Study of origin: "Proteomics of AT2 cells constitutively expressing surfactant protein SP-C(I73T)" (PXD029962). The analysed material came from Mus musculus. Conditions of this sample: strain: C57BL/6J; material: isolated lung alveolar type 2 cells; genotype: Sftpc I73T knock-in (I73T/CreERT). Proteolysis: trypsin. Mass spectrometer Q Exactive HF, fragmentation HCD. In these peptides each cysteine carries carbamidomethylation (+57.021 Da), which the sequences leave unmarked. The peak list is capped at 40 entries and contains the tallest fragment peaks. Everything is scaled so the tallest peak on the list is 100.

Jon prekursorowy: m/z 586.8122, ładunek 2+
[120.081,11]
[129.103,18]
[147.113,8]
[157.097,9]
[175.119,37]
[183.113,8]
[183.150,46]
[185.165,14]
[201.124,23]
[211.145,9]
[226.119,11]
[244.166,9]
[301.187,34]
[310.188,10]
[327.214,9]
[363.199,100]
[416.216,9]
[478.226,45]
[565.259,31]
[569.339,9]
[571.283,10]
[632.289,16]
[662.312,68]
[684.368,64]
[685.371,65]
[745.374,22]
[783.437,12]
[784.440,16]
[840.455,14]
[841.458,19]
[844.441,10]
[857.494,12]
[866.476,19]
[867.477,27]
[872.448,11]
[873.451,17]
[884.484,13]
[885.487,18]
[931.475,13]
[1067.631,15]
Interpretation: GALSVISEDGPK - good, 90%
Mods: none | Elemental formula: C50H85N13O19 | Theoretical neutral mass: 1171.6085 Da | Mass error: +1.2 ppm | Matched intensity: 15% | Backbone bonds with an ion: 8 of 11 | From protein: FHF complex subunit HOOK interacting protein 2A (Fhip2a, Q8CDM8) | Location: 184-195 | Measured neutral mass: 1171.610 Da
Peak assignments:
[120.081,11] <unknown>
[129.103,18] <y1-H2O>
[147.113,8] <y1>
[157.097,9] <unknown>
[175.119,37] <unknown>
[183.113,8] <unknown>
[183.150,46] <unknown>
[185.165,14] <unknown>
[201.124,23] <unknown>
[211.145,9] <unknown>
[226.119,11] <unknown>
[244.166,9] <y2>
[301.187,34] <y3>
[310.188,10] <unknown>
[327.214,9] <unknown>
[363.199,100] <unknown>
[416.216,9] <y4>
[478.226,45] <unknown>
[565.259,31] <unknown>
[569.339,9] <unknown>
[571.283,10] <unknown>
[632.289,16] <y6>
[662.312,68] <unknown>
[684.368,64] <unknown>
[685.371,65] <unknown>
[745.374,22] <y7>
[783.437,12] <unknown>
[784.440,16] <unknown>
[840.455,14] <unknown>
[841.458,19] <unknown>
[844.441,10] <y8>
[857.494,12] <unknown>
[866.476,19] <unknown>
[867.477,27] <unknown>
[872.448,11] <unknown>
[873.451,17] <unknown>
[884.484,13] <unknown>
[885.487,18] <unknown>
[931.475,13] <y9>
[1067.631,15] <unknown>
Likely interfering peptide: IGRIEDVTPIPSDSTR (3+, m/z 585.98): y1 175.12, b3 327.21, y3 363.20, y4 478.23, y5 565.26, b5 569.34, y6 662.31, b6 684.37, b7 783.44, y8 872.45, b8 884.48